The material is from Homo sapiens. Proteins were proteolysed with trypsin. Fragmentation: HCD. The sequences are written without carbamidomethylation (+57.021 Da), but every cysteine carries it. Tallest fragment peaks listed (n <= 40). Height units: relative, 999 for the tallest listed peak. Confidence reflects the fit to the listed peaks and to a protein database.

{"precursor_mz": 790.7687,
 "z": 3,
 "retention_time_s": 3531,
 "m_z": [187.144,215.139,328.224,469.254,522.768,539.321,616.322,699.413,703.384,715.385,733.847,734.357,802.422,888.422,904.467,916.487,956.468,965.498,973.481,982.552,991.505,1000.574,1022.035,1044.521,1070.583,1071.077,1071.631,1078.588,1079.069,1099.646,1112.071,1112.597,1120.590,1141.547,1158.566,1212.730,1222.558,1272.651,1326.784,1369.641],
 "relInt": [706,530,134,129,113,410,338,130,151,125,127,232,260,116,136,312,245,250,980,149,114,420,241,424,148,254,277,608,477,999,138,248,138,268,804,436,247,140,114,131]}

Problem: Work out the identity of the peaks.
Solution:
187.144,a2
215.139,b2
328.224,b3
469.254,y4
522.768,y10++
616.322,y5
699.413,b13++
715.385,y6
802.422,y7
956.468,y9-NH3
965.498,y18++
973.481,y9
982.552,b9-H2O
1000.574,b9
1022.035,y19++
1044.521,y10
1078.588,y20++
1099.646,b10
1112.597,b21++
1141.547,y11-NH3
1158.566,y11
1212.730,b11
1326.784,b12

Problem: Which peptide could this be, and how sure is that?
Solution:
- TIILSRQTSVLNAGNSVFNHAK: 0.99

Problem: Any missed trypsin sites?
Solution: n = 1; after R6.

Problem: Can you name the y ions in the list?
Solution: y4, y5, y6, y7, y9, y10, y11, y18, y19 and y20.

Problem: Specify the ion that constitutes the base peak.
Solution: mz=1099.646; ion=b10; description=the first 10 residues (TIILSRQTSV), charge 1+

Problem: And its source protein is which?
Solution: Highly divergent homeobox (HDX, Q7Z353), residues 173 to 194.